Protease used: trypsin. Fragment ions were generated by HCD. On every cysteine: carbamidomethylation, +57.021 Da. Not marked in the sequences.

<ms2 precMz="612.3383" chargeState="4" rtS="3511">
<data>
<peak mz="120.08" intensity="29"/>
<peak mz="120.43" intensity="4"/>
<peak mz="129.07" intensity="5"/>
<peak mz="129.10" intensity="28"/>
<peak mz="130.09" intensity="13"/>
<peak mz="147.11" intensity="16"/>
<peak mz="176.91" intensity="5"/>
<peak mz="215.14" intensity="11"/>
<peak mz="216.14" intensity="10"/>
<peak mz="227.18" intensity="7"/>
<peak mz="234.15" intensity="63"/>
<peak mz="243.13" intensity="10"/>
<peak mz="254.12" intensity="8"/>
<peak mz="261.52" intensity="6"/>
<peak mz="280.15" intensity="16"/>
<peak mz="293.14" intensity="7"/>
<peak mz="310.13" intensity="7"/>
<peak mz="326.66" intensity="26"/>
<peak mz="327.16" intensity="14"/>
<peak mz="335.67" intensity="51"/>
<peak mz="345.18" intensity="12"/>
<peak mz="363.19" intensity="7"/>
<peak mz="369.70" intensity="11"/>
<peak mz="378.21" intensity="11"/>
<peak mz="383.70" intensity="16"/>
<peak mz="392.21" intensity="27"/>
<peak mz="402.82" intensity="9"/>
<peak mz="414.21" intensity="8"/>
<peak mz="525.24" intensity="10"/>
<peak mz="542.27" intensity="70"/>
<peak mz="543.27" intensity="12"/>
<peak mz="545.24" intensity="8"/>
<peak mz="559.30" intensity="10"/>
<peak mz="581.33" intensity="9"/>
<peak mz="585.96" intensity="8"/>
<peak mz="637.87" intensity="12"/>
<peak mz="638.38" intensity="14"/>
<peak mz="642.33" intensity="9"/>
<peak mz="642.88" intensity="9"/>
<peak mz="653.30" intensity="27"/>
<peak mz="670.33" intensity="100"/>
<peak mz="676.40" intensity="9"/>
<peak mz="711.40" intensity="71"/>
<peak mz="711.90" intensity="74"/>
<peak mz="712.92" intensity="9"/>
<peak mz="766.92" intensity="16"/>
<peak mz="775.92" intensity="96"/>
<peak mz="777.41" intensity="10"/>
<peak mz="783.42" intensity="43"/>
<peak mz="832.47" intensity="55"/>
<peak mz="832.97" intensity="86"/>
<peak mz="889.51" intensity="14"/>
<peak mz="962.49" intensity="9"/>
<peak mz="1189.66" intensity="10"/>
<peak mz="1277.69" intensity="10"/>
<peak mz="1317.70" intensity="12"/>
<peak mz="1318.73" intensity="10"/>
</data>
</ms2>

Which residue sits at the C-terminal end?
Residue: lysine (K).

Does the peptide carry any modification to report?
No modifications to list.

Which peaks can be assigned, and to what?
y1 +K = 147.11; y2 +S = 234.15; y3 +E = 363.19; y6 +SLL = 676.40; y10(2+) = 581.33; y11(2+) +L = 637.87; y12(2+) +F = 711.40; y13(2+) +E = 775.92; y14(2+) +L = 832.47; b3 +QRE = 414.21; b4 +Q = 542.27; b5 +Q = 670.33; b5(2+) = 335.67; b6 +L = 783.42; b6(2+) = 392.21; y1-H2O = 129.10; y1-NH3 = 130.09; y2-H2O = 216.14; y3-H2O = 345.18; y13-H2O(2+) = 766.92; b4-NH3 = 525.24; b5-NH3 = 653.30; b5-H2O(2+) = 326.66; b5-NH3(2+) = 327.16; b6-NH3(2+) = 383.70; a5 = 642.33; internal LT = 215.14; internal LL = 227.18; internal LE = 243.13; immonium F = 120.08; y12(2+) isotope = 711.90; y14(2+) isotope = 832.97

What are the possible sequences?
QREQQLLEFLDRLTSLLESK [almost certain]

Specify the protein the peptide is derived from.
Tetratricopeptide repeat protein 5 (TTC5, Q8N0Z6), residues 262 to 281.